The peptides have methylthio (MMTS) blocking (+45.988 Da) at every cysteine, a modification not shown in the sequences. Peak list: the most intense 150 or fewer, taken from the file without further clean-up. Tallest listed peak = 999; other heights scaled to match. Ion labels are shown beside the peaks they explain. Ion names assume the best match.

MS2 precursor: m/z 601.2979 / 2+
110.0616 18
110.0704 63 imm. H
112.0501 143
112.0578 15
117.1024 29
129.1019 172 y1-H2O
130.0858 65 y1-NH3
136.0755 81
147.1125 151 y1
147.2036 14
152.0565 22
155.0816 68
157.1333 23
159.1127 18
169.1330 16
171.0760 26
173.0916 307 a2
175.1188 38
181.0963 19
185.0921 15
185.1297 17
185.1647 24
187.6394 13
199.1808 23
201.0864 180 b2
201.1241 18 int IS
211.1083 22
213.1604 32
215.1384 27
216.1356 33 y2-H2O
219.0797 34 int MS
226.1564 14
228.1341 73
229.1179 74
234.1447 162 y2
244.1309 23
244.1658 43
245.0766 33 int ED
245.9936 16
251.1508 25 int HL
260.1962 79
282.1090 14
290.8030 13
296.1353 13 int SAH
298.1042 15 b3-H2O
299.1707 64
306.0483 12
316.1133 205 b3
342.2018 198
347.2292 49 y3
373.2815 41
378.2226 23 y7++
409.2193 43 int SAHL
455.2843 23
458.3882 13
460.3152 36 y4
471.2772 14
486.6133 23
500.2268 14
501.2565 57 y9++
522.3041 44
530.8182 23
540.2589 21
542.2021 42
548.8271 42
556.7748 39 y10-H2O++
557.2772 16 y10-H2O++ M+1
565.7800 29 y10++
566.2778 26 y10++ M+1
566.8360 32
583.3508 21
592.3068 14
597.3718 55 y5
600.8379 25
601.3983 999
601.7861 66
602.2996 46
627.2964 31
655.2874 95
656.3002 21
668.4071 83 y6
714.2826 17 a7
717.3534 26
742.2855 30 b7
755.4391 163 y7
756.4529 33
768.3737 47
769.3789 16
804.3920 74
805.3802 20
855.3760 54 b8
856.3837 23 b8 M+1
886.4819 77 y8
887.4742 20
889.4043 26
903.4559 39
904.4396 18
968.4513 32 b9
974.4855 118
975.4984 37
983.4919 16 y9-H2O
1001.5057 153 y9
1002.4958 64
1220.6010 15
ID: AEDMSAHLISK (0.99)
Mods: none
Elemental formula: C50H84N14O18S
Calculated monoisotopic mass: 1200.5809 Da
Error: +0.3 ppm
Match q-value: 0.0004
Observed mass: 1200.581 Da
Order not shown by the fragments: none

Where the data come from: Enzyme used for proteolysis: trypsin. Peptides were fragmented with HCD and the spectra were recorded on Orbitrap Exploris 480.